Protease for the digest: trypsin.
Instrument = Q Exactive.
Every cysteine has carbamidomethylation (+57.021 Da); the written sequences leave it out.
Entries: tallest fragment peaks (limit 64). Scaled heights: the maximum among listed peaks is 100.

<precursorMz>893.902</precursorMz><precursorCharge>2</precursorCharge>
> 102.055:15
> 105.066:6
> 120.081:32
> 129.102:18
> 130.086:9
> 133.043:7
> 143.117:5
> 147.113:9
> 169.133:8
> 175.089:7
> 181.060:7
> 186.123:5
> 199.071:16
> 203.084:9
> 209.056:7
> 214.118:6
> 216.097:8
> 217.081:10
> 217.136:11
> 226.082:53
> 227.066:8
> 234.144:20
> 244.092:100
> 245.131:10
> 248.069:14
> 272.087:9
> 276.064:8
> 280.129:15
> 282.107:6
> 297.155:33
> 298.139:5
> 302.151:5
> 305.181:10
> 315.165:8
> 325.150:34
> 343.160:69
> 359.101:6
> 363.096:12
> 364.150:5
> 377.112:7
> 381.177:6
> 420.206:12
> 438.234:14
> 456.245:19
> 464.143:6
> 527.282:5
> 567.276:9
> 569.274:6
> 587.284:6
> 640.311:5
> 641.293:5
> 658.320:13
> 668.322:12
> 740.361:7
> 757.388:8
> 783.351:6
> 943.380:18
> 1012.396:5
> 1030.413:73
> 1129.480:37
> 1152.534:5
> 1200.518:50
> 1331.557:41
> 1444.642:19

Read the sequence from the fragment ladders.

A neutral mass of 1785.789 Da follows from the precursor at m/z 893.902 with charge 2+.

Take water plus a proton (19.018) as the start and read the y series from the C-terminus:
y1 147.113: +128.095 = K
y2 234.144: +87.031 = S
y3 305.181: +71.037 = A
y4 420.206: +115.025 = D
y5 567.276: +147.070 = F
y6 668.322: +101.046 = T
y7 783.351: +115.029 = D
y8 943.380: +160.029 = C(+57.02)
y9 1030.413: +87.033 = S
y10 1129.480: +99.067 = V
y11 1200.518: +71.038 = A
y12 1331.557: +131.039 = M
y13 1444.642: +113.085 = L/I
From the end of the y ladder to the whole peptide (MH+): 342.15 = an unassigned stretch

From the N-terminus, the b series, with one proton (1.007) as its origin:
b2 244.092: +243.085 = a gap consistent with D + Q, or E + N, or G + W
b3 343.160: +99.068 = V
b4 456.245: +113.085 = L/I
b5 587.284: +131.039 = M
b6 658.320: +71.036 = A
b7 757.388: +99.068 = V

Reading, N- to C-terminus: [243.085 Da]VLMAVSCDTFDASK (unresolved stretches are given as masses). L is written for L/I.

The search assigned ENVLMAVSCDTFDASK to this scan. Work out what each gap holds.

243.085 Da is EN, whose residues add up to 243.086.
The peptide's calculated mass is 1785.791 Da.

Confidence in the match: 99%
Fragment ions: 102.06 is a1; 120.08 is immonium F; 129.10 is y1-H2O; 130.09 is y1-NH3; 133.04 is immonium C(cam); 147.11 is y1; 175.09 is internal MA-CO; 186.12 is internal NV-CO; 199.07 is internal DT-H2O; 203.08 is internal MA; 214.12 is internal NV; 216.10 is a2; 217.08 is internal DT; 217.14 is internal LM-CO; 226.08 is b2-H2O; 227.07 is b2-NH3; 234.14 is y2; 244.09 is b2; 245.13 is internal LM; 248.07 is internal SC; 276.06 is internal CD; 302.15 is internal MAV; 305.18 is y3; 315.17 is a3; 325.15 is b3-H2O; 343.16 is b3; 359.10 is internal CDT-H2O; 363.10 is internal SCD; 364.15 is internal DTF; 377.11 is internal CDT; 420.21 is y4; 438.23 is b4-H2O; 456.25 is b4; 464.14 is internal SCDT; 567.28 is y5; 569.27 is b5-H2O; 587.28 is b5; 640.31 is b6-H2O; 641.29 is b6-NH3; 658.32 is b6; 668.32 is y6; 740.36 is b7-NH3; 757.39 is b7; 783.35 is y7; 943.38 is y8; 1012.40 is y9-H2O; 1030.41 is y9; 1129.48 is y10; 1200.52 is y11; 1331.56 is y12; 1444.64 is y13